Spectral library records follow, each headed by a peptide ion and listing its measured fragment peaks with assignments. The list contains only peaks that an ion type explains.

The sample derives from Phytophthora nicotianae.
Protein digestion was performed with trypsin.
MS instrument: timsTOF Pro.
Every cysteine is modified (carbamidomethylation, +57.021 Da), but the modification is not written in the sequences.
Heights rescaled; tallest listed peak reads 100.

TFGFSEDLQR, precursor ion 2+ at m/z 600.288
306.144	5	b3
332.109	5	internal SED
453.210	2	b4
531.289	8	y4
549.769	6	y9^2
660.341	9	y5
747.363	49	y6
894.428	38	y7
951.459	100	y8
Probability: 0.99

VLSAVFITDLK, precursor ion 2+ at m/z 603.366
282.182	3	b3-H2O
357.212	3	y3-H2O
371.235	2	b4
470.300	2	b5
476.279	4	y4
544.823	1	y10-H2O^2
571.345	1	y5-H2O
589.360	13	y5
712.433	3	b7-H2O
736.424	35	y6
817.483	1	y7-H2O
835.495	36	y7
946.515	1	b9
993.568	100	y9
1106.651	10	y10
Probability: 0.99

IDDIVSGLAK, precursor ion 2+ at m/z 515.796
229.120	1	b2
344.145	12	b3
388.257	5	y4
429.235	5	a4
443.213	4	internal DDIV
457.226	3	b4
475.291	19	y5
557.330	2	y6-NH3
574.358	47	y6
672.358	2	a7
687.440	21	y7
700.360	5	b7
784.443	1	y8-H2O
802.470	58	y8
899.485	7	y9-H2O
917.496	100	y9
Probability: 0.99